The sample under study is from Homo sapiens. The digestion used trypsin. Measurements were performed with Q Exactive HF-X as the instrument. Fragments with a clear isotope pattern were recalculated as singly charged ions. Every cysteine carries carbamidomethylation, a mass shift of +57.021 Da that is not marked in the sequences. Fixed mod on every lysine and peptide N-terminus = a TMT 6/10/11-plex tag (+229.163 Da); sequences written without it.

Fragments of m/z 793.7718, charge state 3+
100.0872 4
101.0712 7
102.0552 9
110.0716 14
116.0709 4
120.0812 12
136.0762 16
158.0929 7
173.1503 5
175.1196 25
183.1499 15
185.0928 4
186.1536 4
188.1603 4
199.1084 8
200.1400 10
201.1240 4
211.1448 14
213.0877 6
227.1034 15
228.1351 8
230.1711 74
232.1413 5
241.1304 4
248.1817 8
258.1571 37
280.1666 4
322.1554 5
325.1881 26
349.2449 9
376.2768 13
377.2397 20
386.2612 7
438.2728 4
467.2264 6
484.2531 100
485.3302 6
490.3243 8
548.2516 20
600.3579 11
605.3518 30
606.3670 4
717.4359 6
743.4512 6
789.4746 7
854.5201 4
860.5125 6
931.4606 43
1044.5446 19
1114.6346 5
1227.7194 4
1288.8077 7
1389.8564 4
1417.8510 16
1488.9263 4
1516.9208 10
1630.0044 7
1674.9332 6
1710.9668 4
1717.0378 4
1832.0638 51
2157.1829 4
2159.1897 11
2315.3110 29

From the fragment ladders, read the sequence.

At charge 3+, a precursor m/z of 793.7718 gives a neutral mass of 2378.294 Da.

The y ions, taken from the C-terminus, build up from water plus a proton (19.018):
y1 175.1196: +156.1018 = R
y2 322.1554: +147.0358 = M(+15.99)
y4 548.2516: +226.0962 = maybe E + P; order not shown
MH+ exceeds the last y ion by 1831.05, corresponding to a gap (residues unknown)

Starting from a proton (1.007), the b series reads from the N-terminus:
b1 377.2397: +376.2324 = F with the terminal +229.16
b2 490.3243: +113.0846 = L/I
b3 605.3518: +115.0275 = D
b5 789.4746: +184.1228 = maybe A + L/I; order not shown
b6 860.5125: +71.0379 = A
b8 1288.8077: +428.2952 = maybe A + K(+229.16); order not shown
b9 1417.8510: +129.0433 = E
b10 1516.9208: +99.0698 = V
b11 1630.0044: +113.0836 = L/I
b12 1717.0378: +87.0334 = S
b13 1832.0638: +115.0260 = D

These singly charged ions give only part of the sequence: FLD[184.1228]A[428.2952]EVLSD[226.0962]M[Oxidation]R. L is written for L/I.

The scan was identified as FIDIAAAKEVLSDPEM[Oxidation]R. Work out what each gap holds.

The gap of 184.1228 is IA, calculated 184.121.
The gap of 428.2952 is AK[TMT6plex], calculated 428.295.
The gap of 226.0962 is PE, calculated 226.095.
Total: 2378.292 Da calculated, 2378.294 Da from the precursor.

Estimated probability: 0.99
What each peak is: y1 (175.1196), y2 (322.1554), y4 (548.2516), b1 (377.2397), b2 (490.3243), b3 (605.3518), b5 (789.4746), b6 (860.5125), b8 (1288.8077), b9 (1417.8510), b10 (1516.9208), b11 (1630.0044), b12 (1717.0378), b13 (1832.0638), y1-NH3 (158.0929), y2-CH4SO (258.1571), y4-CH4SO (484.2531), y14-CH4SO (1710.9668), a1 (349.2449), a9 (1389.8564), a10 (1488.9263), imm E (102.0552), imm F (120.0812), tag ion (230.1711)